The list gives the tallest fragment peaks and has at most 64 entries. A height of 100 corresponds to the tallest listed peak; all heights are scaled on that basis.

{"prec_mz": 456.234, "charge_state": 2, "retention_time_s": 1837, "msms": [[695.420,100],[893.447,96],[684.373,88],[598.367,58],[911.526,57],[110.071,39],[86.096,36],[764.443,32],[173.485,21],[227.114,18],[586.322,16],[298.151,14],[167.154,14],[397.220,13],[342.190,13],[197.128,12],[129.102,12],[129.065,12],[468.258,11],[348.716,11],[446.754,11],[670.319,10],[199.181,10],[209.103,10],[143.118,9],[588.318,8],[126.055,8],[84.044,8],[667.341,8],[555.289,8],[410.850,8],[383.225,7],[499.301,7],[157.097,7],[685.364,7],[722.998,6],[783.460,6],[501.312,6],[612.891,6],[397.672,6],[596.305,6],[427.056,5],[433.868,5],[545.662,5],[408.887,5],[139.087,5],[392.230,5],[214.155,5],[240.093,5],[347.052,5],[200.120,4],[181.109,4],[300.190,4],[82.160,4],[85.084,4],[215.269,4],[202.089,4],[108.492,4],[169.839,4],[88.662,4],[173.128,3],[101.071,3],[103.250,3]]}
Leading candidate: QLDSAVAHA
Confidence: 99%
Modified residues: none; Elemental formula: C38H62N12O14; Calculated monoisotopic mass: 910.4508 Da; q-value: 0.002; Organism: Homo sapiens; Observed mass: 910.453 Da
What each peak is:
84.044,immonium Q-NH3
86.096,immonium L/I
101.071,a1
110.071,immonium H
209.103,y2-H2O
214.155,a2
227.114,y2
298.151,y3
397.220,y4
468.258,y5
555.289,y6
596.305,b6-H2O
667.341,b7-H2O
670.319,y7
685.364,b7

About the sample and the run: Biological source: Homo sapiens. Sample details: run type: fraction series; strain: SK-N-MC expressing HLA-A*02:01; material: cells; health: Ewing sarcoma; treatment: untreated; extract: HLA class I peptides (bb7.2 immunoprecipitation); fraction: 1. Prep note: protease digestion skipped. Acquired on Orbitrap Fusion.